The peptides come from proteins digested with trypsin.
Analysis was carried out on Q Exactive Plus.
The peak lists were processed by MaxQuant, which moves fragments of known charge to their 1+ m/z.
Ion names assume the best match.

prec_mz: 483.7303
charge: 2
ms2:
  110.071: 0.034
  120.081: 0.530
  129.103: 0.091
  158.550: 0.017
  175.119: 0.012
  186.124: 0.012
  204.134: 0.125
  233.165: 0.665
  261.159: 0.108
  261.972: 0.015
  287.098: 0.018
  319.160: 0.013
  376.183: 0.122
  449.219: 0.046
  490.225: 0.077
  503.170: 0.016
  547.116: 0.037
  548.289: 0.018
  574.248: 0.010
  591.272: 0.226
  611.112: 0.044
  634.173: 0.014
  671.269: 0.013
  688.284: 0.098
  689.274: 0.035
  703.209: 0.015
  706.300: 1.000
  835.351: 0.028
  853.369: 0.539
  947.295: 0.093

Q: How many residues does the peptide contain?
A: It has 9 residues.

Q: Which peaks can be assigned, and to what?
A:
m/z 204.134: y2 +GK
m/z 319.160: y3 +D
m/z 490.225: y5 +NG
m/z 706.300: y7 +DT
m/z 853.369: y8 +F
m/z 261.159: b2 +LF
m/z 376.183: b3 +D
m/z 591.272: b5 +TN
m/z 129.103: y1-H2O
m/z 186.124: y2-H2O
m/z 688.284: y7-H2O
m/z 689.274: y7-NH3
m/z 835.351: y8-H2O
m/z 574.248: b5-NH3
m/z 233.165: a2
m/z 287.098: int(NGD)
m/z 120.081: imm. F

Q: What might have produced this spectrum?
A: LFDTNGDGK [very high]

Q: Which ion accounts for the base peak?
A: The ion y7 gives the peak at m/z 706.300; it corresponds to the last 7 residues (DTNGDGK), charge 1+.

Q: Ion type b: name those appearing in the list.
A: b2, b3 and b5.